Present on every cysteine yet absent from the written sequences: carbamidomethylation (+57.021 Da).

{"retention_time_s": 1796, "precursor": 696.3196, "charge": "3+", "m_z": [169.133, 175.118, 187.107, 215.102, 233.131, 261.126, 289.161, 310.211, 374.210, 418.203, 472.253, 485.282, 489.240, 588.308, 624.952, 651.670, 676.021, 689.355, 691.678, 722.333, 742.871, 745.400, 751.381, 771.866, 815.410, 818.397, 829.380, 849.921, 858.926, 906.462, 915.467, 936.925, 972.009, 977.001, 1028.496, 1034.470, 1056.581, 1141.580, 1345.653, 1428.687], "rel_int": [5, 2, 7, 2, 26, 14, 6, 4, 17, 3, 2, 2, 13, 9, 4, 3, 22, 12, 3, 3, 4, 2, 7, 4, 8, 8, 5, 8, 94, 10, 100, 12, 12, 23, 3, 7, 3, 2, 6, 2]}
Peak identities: 175.118 is y1 +R | 722.333 is y11^2+ | 771.866 is y12^2+ +V | 829.380 is y13^2+ +D | 936.925 is y15^2+ +SQ | 624.952 is y15^3+ | 215.102 is b2 +DV | 1141.580 is b10 | 187.107 is a2
Best candidate: DVSQDVIVREHDCETER 90%
Modified residues: only the fixed ones; Elemental formula: C83H135N27O34S; Monoisotopic mass: 2085.9385 Da; Precursor error: -0.8 ppm; Share of listed intensity explained: 9%; Bonds covered: 6 of 16; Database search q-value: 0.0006; Protein: DNA-directed RNA polymerase subunit beta' (rpoC, A0QS66); Protein positions: 878-894; Organism: Mycolicibacterium smegmatis; Precursor neutral mass: 2085.937 Da; Order not fixed by the main ion series: D1-V2, S3-Q4, I7-E10, H11-E16

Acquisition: Derived from Mycolicibacterium smegmatis. Sample details: material: cells; genotype: CarD-FLAG; treatment: anhydrotetracycline induction; dose: 1 ng/mL anhydrotetracycline; time: exponential phase (6 h); medium: Middlebrook 7H9 with 0.2% glycerol and 0.05% Tween 80; extract: anti-FLAG immunoprecipitation eluate. The proteins were cleaved with trypsin. Instrument: Orbitrap Fusion Lumos (fragmentation by HCD).